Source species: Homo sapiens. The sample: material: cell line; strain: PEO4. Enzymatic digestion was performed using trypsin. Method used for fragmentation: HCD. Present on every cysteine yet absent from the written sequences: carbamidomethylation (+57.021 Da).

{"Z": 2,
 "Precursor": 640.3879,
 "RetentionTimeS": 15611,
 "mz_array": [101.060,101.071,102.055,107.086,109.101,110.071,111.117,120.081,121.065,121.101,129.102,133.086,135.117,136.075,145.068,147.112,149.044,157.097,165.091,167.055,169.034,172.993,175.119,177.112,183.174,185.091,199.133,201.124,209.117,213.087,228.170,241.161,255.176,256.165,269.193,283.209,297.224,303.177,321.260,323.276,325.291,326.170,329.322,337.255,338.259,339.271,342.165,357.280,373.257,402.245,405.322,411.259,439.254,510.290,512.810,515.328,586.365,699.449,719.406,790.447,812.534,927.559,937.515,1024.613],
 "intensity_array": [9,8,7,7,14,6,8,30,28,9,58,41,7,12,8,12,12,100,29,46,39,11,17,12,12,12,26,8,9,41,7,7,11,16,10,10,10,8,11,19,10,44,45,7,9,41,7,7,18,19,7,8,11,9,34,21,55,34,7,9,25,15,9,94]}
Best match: [+43.0058]-LVPDLLAIVQR (confident, 99%)
Modifications: carbamylation on the N-terminus | Elemental formula: C58H102N16O16 | Calculated mass: 1278.7660 Da | Matched intensity: 44% | Backbone bonds with an ion: 10 of 10 | Species: Homo sapiens
Annotated peaks: 157.097 b1 | 1024.613 y9 | 129.102 a1 | 586.365 y5 | 326.170 internal PDL | 512.810 y9++ | 699.449 y6 | 812.534 y7 | 515.328 y4 | 402.245 y3 | 175.119 y1 | 256.165 b2 | 927.559 y8 | 439.254 internal PDLL | 510.290 internal PDLLA | 303.177 y2 | 101.071 Imm-Q | 228.170 a2